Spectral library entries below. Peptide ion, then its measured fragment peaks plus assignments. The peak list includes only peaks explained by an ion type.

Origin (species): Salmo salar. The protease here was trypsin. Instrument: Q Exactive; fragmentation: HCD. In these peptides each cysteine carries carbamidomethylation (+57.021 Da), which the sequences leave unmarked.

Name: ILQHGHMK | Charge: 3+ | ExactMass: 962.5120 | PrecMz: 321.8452
m/z,rel. int.,Annotation
101.072,17,imm. Q
101.108,5,imm. K
104.053,35,imm. M
110.072,76,imm. H
129.103,100,y1-H2O
130.086,71,y1-NH3
147.113,93,y1
199.181,47,a2
227.176,7,b2
260.142,11,y2-H2O
278.154,55,y2
305.151,45,y5++
326.127,17,internal GHM
332.147,13,internal HGH
360.667,67,y6-NH3++
369.176,6,y6++
415.211,19,y3
425.722,29,y7++
463.187,19,internal HGHM
472.234,43,y4
609.292,62,y5
720.323,9,y6-NH3
Match probability: 99%